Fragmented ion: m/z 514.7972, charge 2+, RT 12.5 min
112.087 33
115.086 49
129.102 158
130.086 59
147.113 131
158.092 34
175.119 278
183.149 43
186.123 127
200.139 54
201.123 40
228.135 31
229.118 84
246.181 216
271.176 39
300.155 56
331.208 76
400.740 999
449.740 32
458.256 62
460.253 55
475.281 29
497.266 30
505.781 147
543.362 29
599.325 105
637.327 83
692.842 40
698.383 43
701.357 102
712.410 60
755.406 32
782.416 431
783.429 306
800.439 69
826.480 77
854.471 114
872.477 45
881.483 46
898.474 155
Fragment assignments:
175.119: y1
331.208: y3
460.253: y4
400.740: y7 2+
458.256: y8 2+
229.118: b2
300.155: b3
698.383: b6
755.406: b7
854.471: b8
158.092: y1-NH3
599.325: y5-NH3
712.410: y6-NH3
898.474: y8-NH3
449.740: y8-NH3 2+
201.123: a2
826.480: a8
112.087: R-NH3 immonium
What it could be: {"LDAIREGVR": "99%"}
PTMs: none
Explained intensity: 51%
Bonds covered: 7 of 8
Source protein: Ferredoxin (Amuc_1611, B2ULY7)
Location: 397-405
Protein's organism: Akkermansia muciniphila
Observed mass: 1027.580 Da

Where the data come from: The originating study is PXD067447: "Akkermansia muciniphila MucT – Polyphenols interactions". Sample source (organism): Akkermansia muciniphila ATCC BAA-835. Sample conditions: strain: MucT (ATCC BAA-835); material: cells; medium: basal medium; treatment: vehicle control; time: 21 h. Protease used: trypsin. Instrument: Orbitrap Exploris 480, HCD.